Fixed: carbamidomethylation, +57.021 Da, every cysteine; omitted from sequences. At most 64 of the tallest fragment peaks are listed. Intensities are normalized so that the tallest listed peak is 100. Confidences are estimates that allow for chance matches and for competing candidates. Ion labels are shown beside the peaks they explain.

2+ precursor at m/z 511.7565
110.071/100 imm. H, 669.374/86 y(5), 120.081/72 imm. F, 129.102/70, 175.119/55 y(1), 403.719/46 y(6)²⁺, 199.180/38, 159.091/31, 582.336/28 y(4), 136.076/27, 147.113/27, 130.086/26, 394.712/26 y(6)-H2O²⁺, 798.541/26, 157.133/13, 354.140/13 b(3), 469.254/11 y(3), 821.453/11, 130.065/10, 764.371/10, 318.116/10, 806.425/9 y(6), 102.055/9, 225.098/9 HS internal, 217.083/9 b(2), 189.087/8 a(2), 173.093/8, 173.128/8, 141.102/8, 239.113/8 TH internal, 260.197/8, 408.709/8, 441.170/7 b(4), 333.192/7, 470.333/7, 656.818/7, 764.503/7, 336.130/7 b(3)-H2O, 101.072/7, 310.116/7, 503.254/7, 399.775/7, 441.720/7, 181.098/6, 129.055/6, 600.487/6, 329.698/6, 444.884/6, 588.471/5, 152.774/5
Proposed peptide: DTHSLFFR
Est. probability: 99%
Theoretical neutral mass: 1021.4981 Da
Intensity explained: 52%
Observed mass: 1021.498 Da
Residues the ladder does not order: D1-T2

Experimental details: Material from Mus musculus was analysed. Sample details: strain: E14 embryonic stem cells; material: nuclear extract; genotype: endogenous N-terminal FLAG-HA-tagged Kat6b; treatment: FLAG affinity purification, bait KAT6B; extract: anti-FLAG pull-down eluate, in-gel trypsin digest. The protein sample was treated with trypsin for digestion. Instrument and fragmentation method: Orbitrap Fusion Lumos, HCD.